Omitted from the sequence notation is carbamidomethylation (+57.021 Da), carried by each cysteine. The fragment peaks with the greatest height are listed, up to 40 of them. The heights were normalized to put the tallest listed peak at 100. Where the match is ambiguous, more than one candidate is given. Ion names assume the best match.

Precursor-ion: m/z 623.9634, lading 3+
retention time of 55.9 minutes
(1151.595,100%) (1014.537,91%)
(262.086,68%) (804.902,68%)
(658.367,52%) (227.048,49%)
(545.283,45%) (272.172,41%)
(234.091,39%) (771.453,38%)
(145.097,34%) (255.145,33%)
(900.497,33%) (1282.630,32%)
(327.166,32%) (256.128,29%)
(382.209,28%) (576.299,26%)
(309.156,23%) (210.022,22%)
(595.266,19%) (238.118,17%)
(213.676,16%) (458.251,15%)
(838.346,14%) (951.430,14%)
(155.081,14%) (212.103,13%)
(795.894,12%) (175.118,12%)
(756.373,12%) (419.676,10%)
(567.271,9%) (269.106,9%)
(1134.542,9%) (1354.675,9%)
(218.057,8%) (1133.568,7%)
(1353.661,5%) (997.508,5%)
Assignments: y1 +R 175.12; y2 +P 272.17; y3 +W 458.25; y4 +S 545.28; y5 +I 658.37; y6 +I 771.45; y7 +E 900.50; y8 +N 1014.54; y9 +H 1151.60; y9^2+ 576.30; y10 +M 1282.63; y11 +A 1353.66; y13^2+ +GT 756.37; y14^2+ +P 804.90; b2 +TC 262.09; y2-NH3 255.15; y8-NH3 997.51; y14-H2O^2+ 795.89; b8-H2O^2+ 419.68; a2 234.09; PG internal 155.08; PGT-H2O internal 238.12; PGT internal 256.13; MH internal 269.11; PGTA internal 327.17; PGTAMH internal 595.27; y11 isotope 1354.68
Peptide candidates: {"TCPGTAMHNEIISWPR": "high, 99%"}
Modified residues: only the fixed ones; Precursor error: +1.2 ppm; Cleavages seen: 13 of 15; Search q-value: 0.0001; From protein: Peptidoglycan-recognition protein (DPMN_056893, A0A9D4CSJ6); Residues: 170-185; Organism: Dreissena polymorpha

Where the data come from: The sample was taken from Dreissena polymorpha. Protease for the digest: trypsin. Acquired on Q Exactive HF.